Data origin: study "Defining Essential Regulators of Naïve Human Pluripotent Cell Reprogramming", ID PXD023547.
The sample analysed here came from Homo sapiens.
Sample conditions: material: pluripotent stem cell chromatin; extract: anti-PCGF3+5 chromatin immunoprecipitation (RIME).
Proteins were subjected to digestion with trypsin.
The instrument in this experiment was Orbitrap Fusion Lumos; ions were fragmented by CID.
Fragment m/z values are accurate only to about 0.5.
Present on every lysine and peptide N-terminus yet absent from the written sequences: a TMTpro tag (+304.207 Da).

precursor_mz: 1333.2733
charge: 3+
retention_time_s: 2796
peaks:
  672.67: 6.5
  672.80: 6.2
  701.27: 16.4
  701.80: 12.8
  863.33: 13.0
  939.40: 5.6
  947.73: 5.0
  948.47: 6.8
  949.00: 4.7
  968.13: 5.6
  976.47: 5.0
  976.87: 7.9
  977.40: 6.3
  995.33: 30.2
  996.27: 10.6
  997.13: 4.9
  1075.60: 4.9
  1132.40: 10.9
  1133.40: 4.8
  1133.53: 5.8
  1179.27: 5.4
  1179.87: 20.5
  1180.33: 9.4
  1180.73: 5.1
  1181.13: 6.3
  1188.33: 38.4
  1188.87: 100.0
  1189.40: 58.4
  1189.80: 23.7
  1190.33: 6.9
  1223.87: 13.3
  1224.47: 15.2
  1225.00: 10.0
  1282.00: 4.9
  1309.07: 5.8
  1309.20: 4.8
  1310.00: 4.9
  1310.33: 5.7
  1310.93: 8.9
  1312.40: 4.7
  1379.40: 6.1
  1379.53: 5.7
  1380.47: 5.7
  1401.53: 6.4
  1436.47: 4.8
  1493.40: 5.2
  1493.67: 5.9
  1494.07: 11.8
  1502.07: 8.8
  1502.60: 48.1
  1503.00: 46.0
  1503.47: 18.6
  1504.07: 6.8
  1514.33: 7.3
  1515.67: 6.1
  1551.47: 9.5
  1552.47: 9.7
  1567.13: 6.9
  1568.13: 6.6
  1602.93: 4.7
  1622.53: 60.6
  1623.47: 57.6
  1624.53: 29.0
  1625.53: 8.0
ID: GGGGDM(+15.99)AEPSEAGDAPPDDGPPGELGPDGPDGPEEK
How sure: probable
Elemental formula: C154[13C]14H255N39[15N]4O67S; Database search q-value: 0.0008; Source protein: U1 small nuclear ribonucleoprotein 70 kDa (SNRNP70, P08621); Order not shown by the fragments: G1-E8, P9-A12, P16-D19, G20-L25, P27-D28, G29-D31, G32-K36
Explained peaks: {"y5": 863.33, "y8": 1132.40, "y10++": 672.67, "y11": 1401.53, "y11++": 701.27, "y17++": 976.47, "y21++": 1188.87, "y22++": 1224.47, "y28++": 1502.60, "b8": 995.33, "b12": 1379.40, "b13": 1436.47, "b14": 1551.47, "b15": 1622.53, "b8-H2O": 977.40, "b8 13C": 996.27, "y8 13C": 1133.40, "b14 13C": 1552.47, "b15 13C": 1623.47}